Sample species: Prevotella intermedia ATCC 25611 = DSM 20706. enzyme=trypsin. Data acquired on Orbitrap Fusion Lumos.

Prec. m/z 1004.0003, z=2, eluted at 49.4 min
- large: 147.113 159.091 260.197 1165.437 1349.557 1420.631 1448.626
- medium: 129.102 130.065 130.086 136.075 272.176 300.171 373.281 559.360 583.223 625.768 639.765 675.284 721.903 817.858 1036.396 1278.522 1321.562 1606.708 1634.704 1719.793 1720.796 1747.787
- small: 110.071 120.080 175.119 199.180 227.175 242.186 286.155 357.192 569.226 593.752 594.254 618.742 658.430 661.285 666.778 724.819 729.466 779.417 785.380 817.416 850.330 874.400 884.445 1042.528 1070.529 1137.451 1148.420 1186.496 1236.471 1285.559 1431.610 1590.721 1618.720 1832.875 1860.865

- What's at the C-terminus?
  It is lysine (K).

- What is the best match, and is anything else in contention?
  YGNDDERADEIAVWLLK [strong]

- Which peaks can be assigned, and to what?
  129.102	y1-18
130.086	y1-17
136.075	imm(Y)
147.113	y1
159.091	imm(W)
199.180	internal LL-28
227.175	internal LL
242.186	y2-18
260.197	y2
272.176	internal WL-28
286.155	internal VW
300.171	internal WL
357.192	internal AVW
373.281	y3
559.360	y4
583.223	b10(2+)
639.765	b11(2+)
658.430	y5
675.284	b12(2+)
721.903	y12(2+)
724.819	b13(2+)
729.466	y6
779.417	y13(2+)
817.858	b14(2+)
850.330	b7
874.400	b15(2+)
1036.396	b9
1137.451	a10
1148.420	b10-17
1165.437	b10
1278.522	b11
1321.562	a12
1349.557	b12
1420.631	a13
1431.610	b13-17
1448.626	b13
1606.708	a14
1634.704	b14
1719.793	a15
1720.796	a15 iso1
1747.787	b15
1832.875	a16
1860.865	b16

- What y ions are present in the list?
  y1, y2, y3, y4, y5, y6, y12 and y13.

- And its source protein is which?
  Formate acetyltransferase (pflB, A0A2G8I7X0), residues 558 to 574 (shared; other genes: 1).

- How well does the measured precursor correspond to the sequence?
  +5.7 ppm, based on a calculated m/z of 1003.9945.

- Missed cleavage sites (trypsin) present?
  The peptide has 1, after R7.